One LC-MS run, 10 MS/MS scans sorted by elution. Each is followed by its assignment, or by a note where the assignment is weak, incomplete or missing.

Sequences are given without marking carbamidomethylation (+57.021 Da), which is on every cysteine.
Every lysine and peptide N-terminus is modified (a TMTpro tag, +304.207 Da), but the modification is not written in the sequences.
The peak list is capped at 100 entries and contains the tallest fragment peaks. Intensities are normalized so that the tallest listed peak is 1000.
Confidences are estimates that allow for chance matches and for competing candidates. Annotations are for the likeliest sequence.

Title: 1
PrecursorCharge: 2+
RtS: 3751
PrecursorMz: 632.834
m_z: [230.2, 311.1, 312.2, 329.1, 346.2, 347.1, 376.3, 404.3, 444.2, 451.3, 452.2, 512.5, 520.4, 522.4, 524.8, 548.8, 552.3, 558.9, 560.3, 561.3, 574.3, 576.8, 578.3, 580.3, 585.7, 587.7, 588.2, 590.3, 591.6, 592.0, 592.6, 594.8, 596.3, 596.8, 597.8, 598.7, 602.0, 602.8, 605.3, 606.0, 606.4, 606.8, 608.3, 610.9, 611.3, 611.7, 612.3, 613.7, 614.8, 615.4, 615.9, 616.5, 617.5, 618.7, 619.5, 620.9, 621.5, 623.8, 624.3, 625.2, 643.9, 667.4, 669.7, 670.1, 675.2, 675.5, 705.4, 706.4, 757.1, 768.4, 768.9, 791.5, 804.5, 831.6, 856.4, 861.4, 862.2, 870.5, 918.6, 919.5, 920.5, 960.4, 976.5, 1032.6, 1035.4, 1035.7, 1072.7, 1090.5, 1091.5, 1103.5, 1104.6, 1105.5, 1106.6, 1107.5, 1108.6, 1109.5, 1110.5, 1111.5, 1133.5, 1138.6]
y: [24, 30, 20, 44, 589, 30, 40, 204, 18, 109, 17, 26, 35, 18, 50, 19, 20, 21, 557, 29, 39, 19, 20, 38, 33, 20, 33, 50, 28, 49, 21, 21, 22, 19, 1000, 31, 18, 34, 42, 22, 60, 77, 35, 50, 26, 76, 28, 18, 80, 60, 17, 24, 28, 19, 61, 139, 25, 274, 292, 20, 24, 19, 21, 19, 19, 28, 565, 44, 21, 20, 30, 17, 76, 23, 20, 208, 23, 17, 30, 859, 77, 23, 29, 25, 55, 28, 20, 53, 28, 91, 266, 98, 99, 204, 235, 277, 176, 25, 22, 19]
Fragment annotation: y3 +GNR (346.2), y5 +VD (560.3), y7 +WD (861.4), b1 +V (404.3), b2 +W (590.3), b3 +D (705.4), b4 +V (804.5), b5 +D (919.5), b6 +G (976.5), b7 +N (1090.5), a1 (376.3), p-18^2+ (623.8), y5 isotope (561.3), b3 isotope (706.4), b5 isotope (920.5), b7 isotope (1091.5)
Candidates, best first:
  VWDVDGNR (99%)
Share of listed intensity explained: 42% | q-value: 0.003 | Source protein: Glutamate-1-semialdehyde aminotransferase (KY5_0147c, A0A291Q0Z0) | Observed mass: 1263.653 Da | Cleavage: one end was not made by the enzyme

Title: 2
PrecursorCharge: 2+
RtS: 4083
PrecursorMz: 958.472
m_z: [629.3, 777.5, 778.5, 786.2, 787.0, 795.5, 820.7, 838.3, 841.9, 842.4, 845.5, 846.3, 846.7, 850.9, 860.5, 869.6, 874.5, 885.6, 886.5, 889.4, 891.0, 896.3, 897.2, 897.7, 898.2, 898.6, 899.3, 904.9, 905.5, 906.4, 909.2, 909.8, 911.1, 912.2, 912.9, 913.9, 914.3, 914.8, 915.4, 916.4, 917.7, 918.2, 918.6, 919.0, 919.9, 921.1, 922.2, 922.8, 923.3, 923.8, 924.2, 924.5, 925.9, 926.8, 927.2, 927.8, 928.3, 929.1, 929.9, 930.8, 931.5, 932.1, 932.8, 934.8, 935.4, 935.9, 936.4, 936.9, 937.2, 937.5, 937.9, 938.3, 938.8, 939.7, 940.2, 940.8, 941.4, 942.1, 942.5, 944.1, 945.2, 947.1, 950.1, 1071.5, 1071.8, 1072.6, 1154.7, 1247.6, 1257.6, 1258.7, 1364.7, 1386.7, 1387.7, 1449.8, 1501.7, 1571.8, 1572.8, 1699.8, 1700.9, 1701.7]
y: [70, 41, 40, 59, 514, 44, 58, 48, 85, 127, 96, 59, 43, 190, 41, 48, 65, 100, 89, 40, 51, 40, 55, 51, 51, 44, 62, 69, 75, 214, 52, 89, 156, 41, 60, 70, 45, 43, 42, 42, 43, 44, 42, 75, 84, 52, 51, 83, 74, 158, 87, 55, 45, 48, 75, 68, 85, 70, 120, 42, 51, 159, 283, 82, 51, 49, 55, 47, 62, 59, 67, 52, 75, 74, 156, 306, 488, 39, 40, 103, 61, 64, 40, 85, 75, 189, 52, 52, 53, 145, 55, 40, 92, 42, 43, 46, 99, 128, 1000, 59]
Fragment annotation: y7 (845.5), b6 (885.6), b8 +SV (1071.5), b9 +W (1257.6), b10 +E (1386.7), b12 +NA (1571.8), b13 +Q (1699.8), y7 isotope (846.3)
Candidates, best first:
  YSTTGASVWENAQPT (50%)
Observed mass: 1914.929 Da

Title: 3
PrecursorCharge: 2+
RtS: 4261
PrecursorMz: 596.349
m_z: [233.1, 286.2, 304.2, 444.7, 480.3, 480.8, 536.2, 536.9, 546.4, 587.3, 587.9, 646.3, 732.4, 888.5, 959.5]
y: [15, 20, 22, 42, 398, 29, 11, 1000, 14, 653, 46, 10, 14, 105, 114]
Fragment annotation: y2 +LT (233.1), y3 +A (304.2), y7 (646.3), b3 +AGL (546.4), b5 +GE (732.4), b7 +GV (888.5), b8 +A (959.5), y3-18 (286.2), p-18^2+ (587.3)
Candidates, best first:
  AGLGEGVALT (90%)
Share of listed intensity explained: 39% | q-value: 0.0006 | Source protein: Probable subtilase-type protease inhibitor (sti, A0A291Q0S2) | Observed mass: 1190.683 Da | Cleavage: one end was not made by the enzyme

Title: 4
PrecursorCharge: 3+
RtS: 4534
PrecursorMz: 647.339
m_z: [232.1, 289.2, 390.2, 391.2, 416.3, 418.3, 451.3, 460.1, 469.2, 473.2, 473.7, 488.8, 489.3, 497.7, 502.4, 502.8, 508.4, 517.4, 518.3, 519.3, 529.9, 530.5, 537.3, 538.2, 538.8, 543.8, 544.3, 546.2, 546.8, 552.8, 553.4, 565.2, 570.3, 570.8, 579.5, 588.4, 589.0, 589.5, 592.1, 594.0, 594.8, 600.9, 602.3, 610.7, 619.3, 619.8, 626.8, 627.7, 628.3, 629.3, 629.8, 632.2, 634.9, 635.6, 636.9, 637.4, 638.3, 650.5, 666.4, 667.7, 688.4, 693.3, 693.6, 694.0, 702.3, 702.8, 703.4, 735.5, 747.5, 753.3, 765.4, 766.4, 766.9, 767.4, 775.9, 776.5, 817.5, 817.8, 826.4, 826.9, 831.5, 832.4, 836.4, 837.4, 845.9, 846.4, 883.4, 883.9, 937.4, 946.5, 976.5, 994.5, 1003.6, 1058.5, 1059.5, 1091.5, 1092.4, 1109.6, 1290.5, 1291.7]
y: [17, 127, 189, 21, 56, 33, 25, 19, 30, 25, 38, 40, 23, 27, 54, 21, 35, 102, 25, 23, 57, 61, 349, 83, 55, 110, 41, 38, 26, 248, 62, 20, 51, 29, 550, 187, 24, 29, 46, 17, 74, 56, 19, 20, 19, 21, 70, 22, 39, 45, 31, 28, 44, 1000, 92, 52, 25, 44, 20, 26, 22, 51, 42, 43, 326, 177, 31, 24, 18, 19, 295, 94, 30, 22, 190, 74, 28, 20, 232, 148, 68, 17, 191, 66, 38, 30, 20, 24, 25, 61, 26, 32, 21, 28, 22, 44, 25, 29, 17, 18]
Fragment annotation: y2 +GR (232.1), y3 +G (289.2), y4 +T (390.2), y5 +F (537.3), y6 +I (650.5), y7 +D (765.4), y8 +A (836.4), y9 +T (937.4), y9^2+ (469.2), y10 +G (994.5), y10^2+ (497.7), y11 +D (1109.6), y12^2+ +E (619.8), b1 +L (418.3), b2 +V (517.4), b3 +A (588.4), b5 +NE (831.5), b6 +D (946.5), b7 +G (1003.6), b8^2+ +T (552.8), b11^2+ +ADI (702.3), b12^2+ +F (775.9), b13^2+ +T (826.4), b8-18^2+ (543.8), b9-18^2+ (579.5), b10-18^2+ (636.9), y4 isotope (391.2), b2 isotope (518.3), y5 isotope (538.2), y7 isotope (766.4), b5 isotope (832.4), y8 isotope (837.4)
Candidates, best first:
  LVANEDGTADIFTGGR (99%)
Share of listed intensity explained: 52% | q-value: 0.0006 | Source protein: AAA ATPase forming ring-shaped complexes (arc, A0A291Q4L0) | Observed mass: 1938.995 Da | Cleavage: one end was not made by the enzyme

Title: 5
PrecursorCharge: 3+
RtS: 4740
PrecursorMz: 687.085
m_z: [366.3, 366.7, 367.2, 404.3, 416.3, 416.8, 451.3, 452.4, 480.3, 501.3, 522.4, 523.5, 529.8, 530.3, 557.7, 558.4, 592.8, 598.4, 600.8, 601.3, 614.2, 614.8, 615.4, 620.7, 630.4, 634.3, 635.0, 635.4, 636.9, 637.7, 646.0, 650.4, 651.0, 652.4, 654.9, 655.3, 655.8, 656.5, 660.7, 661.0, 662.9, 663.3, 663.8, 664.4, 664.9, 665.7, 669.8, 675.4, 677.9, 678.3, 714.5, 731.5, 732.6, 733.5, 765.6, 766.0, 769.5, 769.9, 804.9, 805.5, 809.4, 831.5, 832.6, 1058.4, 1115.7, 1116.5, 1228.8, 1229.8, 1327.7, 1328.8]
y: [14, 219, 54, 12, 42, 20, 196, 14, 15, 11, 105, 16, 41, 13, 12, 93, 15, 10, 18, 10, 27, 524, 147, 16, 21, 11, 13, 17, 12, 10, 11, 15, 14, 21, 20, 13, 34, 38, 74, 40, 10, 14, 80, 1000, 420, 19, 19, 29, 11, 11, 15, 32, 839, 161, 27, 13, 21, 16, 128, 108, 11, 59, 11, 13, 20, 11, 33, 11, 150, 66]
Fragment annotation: y1 +K (451.3), y2 +A (522.4), y4 +PL (732.6), y4^2+ (366.7), b8^2+ (529.8), b11 +GIV (1327.7), b11^2+ (664.4), b13^2+ +PL (769.5), b14^2+ +A (804.9), b3 or b9^2+ (558.4), b10^2+ or y9^2+ (614.8), y1 isotope (452.4), y2 isotope (523.5), y4 isotope (733.5), b11 isotope (1328.8)
Candidates, best first:
  VGPSGEQVGIVPLAK (99%)
Share of listed intensity explained: 67% | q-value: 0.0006 | Source protein: Translation initiation factor IF-3 (infC, A0ABY3WPP9) | Observed mass: 2058.233 Da | Cleavage: one end was not made by the enzyme

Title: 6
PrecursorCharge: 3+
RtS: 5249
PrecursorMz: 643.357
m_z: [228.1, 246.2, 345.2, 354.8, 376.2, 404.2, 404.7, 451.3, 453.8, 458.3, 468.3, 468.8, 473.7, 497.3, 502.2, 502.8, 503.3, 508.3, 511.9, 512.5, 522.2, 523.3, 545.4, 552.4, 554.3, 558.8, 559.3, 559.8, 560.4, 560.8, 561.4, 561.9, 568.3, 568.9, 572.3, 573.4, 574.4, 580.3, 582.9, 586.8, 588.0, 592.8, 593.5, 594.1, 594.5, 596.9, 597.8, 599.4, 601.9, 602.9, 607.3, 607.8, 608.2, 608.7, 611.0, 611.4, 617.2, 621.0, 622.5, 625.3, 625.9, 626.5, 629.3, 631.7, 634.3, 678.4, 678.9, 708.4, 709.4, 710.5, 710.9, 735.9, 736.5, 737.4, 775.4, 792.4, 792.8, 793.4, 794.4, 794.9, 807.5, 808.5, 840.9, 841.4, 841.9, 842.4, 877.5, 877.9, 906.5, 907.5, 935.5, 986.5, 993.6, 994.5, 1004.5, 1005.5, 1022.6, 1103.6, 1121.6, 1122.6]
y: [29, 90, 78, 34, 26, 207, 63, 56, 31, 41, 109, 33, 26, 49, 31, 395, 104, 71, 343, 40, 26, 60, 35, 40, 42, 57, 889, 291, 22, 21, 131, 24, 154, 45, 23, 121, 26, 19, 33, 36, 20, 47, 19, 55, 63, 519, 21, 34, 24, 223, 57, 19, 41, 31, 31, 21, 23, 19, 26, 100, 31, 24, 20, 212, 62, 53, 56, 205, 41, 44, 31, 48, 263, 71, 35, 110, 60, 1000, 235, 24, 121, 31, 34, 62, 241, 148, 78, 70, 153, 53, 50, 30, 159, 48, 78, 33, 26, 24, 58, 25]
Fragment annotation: y2 +AR (246.2), y3 +V (345.2), y4 +L (458.3), y5 +D (573.4), y6 +Y (736.5), y7 +G (793.4), y8 +I (906.5), y8^2+ (453.8), y9 +S (993.6), y9^2+ (497.3), y10 +Q (1121.6), y10^2+ (561.4), b1 +A (376.2), b2 +F (523.3), b3 +G (580.3), b4 +Q (708.4), b5 +V (807.5), b5^2+ (404.2), b6 +Q (935.5), b6^2+ (468.3), b7 +S (1022.6), b7^2+ (511.9), b8^2+ +I (568.3), b9^2+ +G (596.9), b12^2+ +YDL (792.4), b13^2+ +V (841.9), b7-18^2+ (502.8), b8-18^2+ (559.3), y5 isotope (574.4), b4 isotope (709.4), y6 isotope (737.4), y7 isotope (794.4), b5 isotope (808.5), y8 isotope (907.5), y9 isotope (994.5), y10 isotope (1122.6)
Candidates, best first:
  AFGQVQSIGYDLVAR (99%)
Share of listed intensity explained: 65% | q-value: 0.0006 | Source protein: Putative esterase (KY5_2483, A0A291Q6Z8) | Observed mass: 1927.049 Da | Cleavage: one end was not made by the enzyme

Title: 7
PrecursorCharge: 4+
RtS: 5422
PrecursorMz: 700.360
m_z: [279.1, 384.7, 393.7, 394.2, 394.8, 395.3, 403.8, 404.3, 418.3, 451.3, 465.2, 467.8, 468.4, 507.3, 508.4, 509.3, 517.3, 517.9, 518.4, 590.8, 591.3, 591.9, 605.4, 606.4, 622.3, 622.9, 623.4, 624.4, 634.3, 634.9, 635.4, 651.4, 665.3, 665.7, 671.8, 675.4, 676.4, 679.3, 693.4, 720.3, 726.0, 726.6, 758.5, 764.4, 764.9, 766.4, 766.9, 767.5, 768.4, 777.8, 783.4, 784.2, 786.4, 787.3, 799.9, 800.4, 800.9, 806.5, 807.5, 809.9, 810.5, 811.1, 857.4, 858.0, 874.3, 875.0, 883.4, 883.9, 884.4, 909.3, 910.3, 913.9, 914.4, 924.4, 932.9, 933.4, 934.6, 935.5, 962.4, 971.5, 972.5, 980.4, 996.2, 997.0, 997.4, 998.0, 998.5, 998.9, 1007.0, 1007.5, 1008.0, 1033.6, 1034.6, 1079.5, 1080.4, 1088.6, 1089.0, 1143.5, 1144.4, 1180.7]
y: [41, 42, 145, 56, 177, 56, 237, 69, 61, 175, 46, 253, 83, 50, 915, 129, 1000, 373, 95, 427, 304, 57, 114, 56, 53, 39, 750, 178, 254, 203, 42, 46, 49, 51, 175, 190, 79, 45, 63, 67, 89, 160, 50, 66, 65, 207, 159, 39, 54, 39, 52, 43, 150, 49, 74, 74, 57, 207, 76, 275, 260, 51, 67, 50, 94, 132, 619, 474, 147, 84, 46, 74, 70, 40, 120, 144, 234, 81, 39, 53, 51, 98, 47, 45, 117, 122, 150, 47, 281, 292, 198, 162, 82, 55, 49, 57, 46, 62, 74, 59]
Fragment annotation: y1 +K (451.3), y2 +G (508.4), y3 +D (623.4), y4 +Y (786.4), y4^2+ (393.7), y11^2+ (766.4), y12^2+ +S (809.9), y13^2+ +F (883.4), y14^2+ +V (933.4), y15^2+ +Q (997.4), b1 +L (418.3), b4 +TSS (693.4), b5 +I (806.5), b6 +Q (934.6), b7 +V (1033.6), b7^2+ (517.3), b8 +F (1180.7), b8^2+ (590.8), b12^2+ (799.9), b14^2+ +DL (913.9), b15^2+ +D (971.5), b16^2+ +A (1007.5), y3-18 (605.4), y4-18 (768.4), b4-18 (675.4), b16-18^2+ (998.0), y2 isotope (509.3), y3 isotope (624.4), b4-18 isotope (676.4), y4 isotope (787.3), b5 isotope (807.5), b6 isotope (935.5), b7 isotope (1034.6)
Candidates, best first:
  LTSSIQVFSDDTDLDAYDGK (99%)
Share of listed intensity explained: 52% | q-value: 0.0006 | Source protein: Uncharacterized protein (KY5_5610, A0A291QGE9) | Observed mass: 2797.411 Da | Cleavage: one end was not made by the enzyme

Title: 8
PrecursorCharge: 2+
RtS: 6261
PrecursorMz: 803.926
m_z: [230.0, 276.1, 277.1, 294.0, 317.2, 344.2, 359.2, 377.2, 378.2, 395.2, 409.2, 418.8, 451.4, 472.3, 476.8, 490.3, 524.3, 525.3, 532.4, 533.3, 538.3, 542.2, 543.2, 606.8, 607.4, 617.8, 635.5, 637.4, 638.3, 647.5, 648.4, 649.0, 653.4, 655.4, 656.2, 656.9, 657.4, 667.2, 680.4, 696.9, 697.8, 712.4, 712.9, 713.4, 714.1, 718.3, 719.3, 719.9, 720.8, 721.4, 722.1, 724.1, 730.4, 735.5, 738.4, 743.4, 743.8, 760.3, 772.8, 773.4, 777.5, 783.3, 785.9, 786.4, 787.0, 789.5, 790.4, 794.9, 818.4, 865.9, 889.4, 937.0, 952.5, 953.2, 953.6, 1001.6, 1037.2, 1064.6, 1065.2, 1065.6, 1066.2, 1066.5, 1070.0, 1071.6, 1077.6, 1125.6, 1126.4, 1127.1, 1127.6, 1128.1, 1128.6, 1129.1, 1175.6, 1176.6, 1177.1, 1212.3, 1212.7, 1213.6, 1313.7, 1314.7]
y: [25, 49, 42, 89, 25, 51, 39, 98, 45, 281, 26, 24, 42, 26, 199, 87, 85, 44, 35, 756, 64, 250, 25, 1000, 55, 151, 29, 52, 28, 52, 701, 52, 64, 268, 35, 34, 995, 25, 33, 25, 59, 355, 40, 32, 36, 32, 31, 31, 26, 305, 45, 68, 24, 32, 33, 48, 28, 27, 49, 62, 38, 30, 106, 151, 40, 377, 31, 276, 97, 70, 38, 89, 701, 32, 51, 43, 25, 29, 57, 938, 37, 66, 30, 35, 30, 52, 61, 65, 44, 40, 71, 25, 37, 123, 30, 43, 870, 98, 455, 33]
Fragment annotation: y2 +QF (294.0), y3 +T (395.2), y4 +F (542.2), y5 +L (655.4), y6 +Y (818.4), y7 +A (889.4), b2 +NL (532.4), b3 +D (647.5), b5 +AA (789.5), b6 +Y (952.5), b7 +L (1065.6), b8 +F (1212.7), b9 +T (1313.7), y2-18 (276.1), y3-18 (377.2), y4-18 (524.3), y5-18 (637.4), p-18^2+ (794.9), y4 isotope (543.2), y5 isotope (656.2), b5 isotope (790.4), b8 isotope (1213.6), b9 isotope (1314.7)
Candidates, best first:
  NLDAAYLFTQF (99%)
Share of listed intensity explained: 41% | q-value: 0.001 | Source protein: Maltose/maltodextrin ABC transporter, substrate binding periplasmic protein MalE (KY5_2223, A0A291Q685) | Observed mass: 1605.837 Da | Cleavage: one end was not made by the enzyme

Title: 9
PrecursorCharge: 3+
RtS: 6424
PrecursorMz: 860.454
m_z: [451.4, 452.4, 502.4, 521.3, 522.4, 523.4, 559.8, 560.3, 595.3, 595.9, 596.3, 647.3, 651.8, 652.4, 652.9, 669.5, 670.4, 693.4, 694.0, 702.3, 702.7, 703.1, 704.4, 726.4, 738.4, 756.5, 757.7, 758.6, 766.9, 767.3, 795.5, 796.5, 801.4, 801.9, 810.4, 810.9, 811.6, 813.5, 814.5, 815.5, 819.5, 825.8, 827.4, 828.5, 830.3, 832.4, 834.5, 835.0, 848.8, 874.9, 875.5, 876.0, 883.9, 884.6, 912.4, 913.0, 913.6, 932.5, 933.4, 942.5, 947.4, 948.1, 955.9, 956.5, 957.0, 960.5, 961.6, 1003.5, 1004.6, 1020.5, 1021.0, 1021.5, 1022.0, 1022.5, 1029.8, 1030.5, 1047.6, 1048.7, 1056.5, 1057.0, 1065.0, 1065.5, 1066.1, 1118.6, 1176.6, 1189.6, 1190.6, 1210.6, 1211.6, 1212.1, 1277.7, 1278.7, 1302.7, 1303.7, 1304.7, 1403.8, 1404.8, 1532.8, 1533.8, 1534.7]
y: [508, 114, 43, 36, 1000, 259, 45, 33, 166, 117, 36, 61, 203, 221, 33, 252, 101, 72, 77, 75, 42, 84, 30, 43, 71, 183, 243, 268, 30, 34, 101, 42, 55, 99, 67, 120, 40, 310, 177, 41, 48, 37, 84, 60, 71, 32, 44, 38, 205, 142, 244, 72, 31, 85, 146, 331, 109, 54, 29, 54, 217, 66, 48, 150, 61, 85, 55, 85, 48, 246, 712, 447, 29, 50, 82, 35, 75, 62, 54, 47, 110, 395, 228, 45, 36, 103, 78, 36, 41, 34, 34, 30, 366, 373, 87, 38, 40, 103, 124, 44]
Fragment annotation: y1 +K (451.4), y2 +A (522.4), y3 +F (669.5), y4 +S (756.5), y5 +G (813.5), y6 +F (960.5), y7 +S (1047.6), y8 +E (1176.6), y9 +T (1277.7), b4 (647.3), b5 +G (704.4), b6 +D (819.5), b7 +L (932.5), b8 +A (1003.5), b9 +D (1118.6), b10 +A (1189.6), b10^2+ (595.3), b11 +I (1302.7), b11^2+ (651.8), b12 +T (1403.8), b13 +E (1532.8), b14^2+ +S (810.4), b16^2+ +FG (912.4), b17^2+ +S (955.9), b18^2+ +F (1029.8), b19^2+ +A (1065.0), y5-18 (795.5), b18-18^2+ (1020.5), y1 isotope (452.4), y2 isotope (523.4), y3 isotope (670.4), y5 isotope (814.5), b7 isotope (933.4), y6 isotope (961.6), b8 isotope (1004.6), y7 isotope (1048.7), b10 isotope (1190.6), y9 isotope (1278.7), b11 isotope (1303.7), b12 isotope (1404.8)
Candidates, best first:
  ADGVGDLADAITESFGSFAK (99%)
Share of listed intensity explained: 48% | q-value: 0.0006 | Source protein: Superoxide dismutase (KY5_2762, A0A291Q7L3) | Observed mass: 2578.340 Da | Cleavage: one end was not made by the enzyme

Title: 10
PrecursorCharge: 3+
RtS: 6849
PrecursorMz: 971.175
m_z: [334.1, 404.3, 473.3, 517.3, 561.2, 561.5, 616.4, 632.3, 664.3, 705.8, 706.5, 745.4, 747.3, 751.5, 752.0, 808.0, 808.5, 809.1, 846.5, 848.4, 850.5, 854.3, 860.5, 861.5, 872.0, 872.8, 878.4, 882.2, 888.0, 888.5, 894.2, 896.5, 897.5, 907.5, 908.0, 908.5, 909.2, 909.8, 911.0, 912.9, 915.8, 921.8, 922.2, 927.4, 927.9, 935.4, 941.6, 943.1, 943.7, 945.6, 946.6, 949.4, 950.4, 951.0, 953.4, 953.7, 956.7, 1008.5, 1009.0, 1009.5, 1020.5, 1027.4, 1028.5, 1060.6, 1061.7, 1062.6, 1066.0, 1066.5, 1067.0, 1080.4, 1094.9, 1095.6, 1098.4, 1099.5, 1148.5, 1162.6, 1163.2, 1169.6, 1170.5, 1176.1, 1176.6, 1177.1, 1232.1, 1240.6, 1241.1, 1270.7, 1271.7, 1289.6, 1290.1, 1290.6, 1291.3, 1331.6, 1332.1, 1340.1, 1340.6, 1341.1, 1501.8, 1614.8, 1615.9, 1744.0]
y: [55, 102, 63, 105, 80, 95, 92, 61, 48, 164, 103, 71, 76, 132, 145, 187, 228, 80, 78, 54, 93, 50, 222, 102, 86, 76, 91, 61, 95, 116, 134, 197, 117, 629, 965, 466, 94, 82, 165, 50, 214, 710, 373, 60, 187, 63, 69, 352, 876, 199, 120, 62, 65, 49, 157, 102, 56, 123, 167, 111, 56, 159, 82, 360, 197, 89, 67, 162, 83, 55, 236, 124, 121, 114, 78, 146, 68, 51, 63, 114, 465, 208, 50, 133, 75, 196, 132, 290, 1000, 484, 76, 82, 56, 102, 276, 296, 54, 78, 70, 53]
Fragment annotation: y3 +TTL (334.1), y5 +QV (561.5), y8 +DGY (896.5), y9 +M (1027.4), y10 +A (1098.4), y11 +A (1169.6), b1 +V (404.3), b2 +I (517.3), b3 +V (616.4), b5 +TE (846.5), b6 +V (945.6), b7 +D (1060.6), b9 +PI (1270.7), b11 +CA (1501.8), b12 +L (1614.8), b12^2+ (808.0), b13^2+ +Q (872.0), b14^2+ +A (907.5), b15^2+ +A (943.1), b16^2+ +M (1009.0), b17^2+ +D (1066.5), b18^2+ +G (1094.9), b19^2+ +Y (1176.6), b20^2+ +Q (1240.6), b21^2+ +V (1290.1), b22^2+ +T (1340.6), y6-18 (706.5), y8-18 (878.4), y10-18 (1080.4), y8 isotope (897.5), b6 isotope (946.6), y9 isotope (1028.5), b7 isotope (1061.7), b9 isotope (1271.7), b12 isotope (1615.9)
Candidates, best first:
  VIVTEVDPICALQAAMDGYQVTTL (90%)
Share of listed intensity explained: 40% | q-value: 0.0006 | Source protein: Adenosylhomocysteinase (ahcY, A0A291Q9P7) | Observed mass: 2910.503 Da | Cleavage: one end was not made by the enzyme

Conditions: Species: Streptomyces formicae. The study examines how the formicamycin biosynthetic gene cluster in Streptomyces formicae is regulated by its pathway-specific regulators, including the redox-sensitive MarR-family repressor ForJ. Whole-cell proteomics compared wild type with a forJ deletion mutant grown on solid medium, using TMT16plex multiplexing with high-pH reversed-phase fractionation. Recorded for this sample: material: whole-cell biomass; medium: SFM agar; time: 5 days growth. The protease here was trypsin. Instrument and fragmentation method: Orbitrap Eclipse, CID. Fragment m/z values are accurate only to about 0.5.